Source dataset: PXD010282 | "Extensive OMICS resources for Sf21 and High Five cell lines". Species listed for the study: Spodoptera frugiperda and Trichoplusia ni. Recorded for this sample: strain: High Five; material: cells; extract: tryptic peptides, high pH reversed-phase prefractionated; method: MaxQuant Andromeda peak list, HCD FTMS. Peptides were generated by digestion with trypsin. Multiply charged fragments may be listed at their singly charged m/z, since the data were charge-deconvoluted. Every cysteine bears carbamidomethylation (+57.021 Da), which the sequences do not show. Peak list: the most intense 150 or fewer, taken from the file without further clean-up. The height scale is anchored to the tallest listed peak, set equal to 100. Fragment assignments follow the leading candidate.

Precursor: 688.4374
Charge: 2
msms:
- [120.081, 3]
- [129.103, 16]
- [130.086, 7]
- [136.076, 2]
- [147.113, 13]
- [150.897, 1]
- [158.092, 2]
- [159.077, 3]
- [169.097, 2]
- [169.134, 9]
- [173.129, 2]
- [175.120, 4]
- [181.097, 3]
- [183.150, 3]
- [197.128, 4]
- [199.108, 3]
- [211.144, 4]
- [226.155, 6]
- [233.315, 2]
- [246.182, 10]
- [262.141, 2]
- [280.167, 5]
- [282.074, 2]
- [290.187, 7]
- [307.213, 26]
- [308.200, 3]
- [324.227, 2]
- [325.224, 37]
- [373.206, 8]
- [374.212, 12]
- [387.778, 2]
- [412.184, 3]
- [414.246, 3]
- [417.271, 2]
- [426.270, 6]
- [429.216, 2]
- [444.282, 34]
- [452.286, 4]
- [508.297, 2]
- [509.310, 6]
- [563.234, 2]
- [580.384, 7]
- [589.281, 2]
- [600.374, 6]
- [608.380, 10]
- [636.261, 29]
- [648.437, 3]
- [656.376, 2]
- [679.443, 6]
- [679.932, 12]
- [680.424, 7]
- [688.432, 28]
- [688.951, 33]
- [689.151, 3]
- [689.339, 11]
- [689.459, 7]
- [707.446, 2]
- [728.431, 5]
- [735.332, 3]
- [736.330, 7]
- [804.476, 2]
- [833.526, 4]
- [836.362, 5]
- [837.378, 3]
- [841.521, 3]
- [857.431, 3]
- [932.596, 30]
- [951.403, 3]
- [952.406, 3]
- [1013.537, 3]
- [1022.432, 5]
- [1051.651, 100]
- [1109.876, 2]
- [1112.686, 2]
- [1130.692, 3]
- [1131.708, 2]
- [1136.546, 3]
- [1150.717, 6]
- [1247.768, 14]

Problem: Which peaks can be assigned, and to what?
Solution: y10 (1051.651); b3 (325.224); y4 (444.282); b9 (932.596); b3-H2O (307.213); y1-H2O (129.103); y12 (1247.768); y1 (147.113); p-NH3++ (679.932); internal PLLQGV (608.380); y2 (246.182); internal PV-CO (169.134); y1-NH3 (130.086); y6 (600.374); b2 (226.155); y4-H2O (426.270); y11 (1150.717); internal PLLQG (509.310); y7 (728.431); internal PLLQ (452.286); internal PL (211.144); internal PV (197.128); b8 (833.526); internal PT (199.108); internal PT-H2O (181.097); internal PL-CO (183.150); y8 (841.521); b6 (648.437); b11 (1130.692); b3-NH3 (308.200); b11-H2O (1112.686); b8++ (417.271); internal PLL (324.227)

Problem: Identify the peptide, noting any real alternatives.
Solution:
1. KPVPLLQGVPTVK	confident, 99%

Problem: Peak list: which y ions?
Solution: y1, y2, y4, y6, y7, y8, y10, y11 and y12.

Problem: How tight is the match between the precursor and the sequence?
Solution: Compared with the calculated m/z (688.4372), the error amounts to +0.3 ppm.

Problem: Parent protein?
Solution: rRNA biogenesis protein RRP36 (LOC113498455, A0A7E5W0Y5, Trichoplusia ni), residues 82 to 94.

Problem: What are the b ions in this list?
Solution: b2, b3, b6, b8, b9 and b11.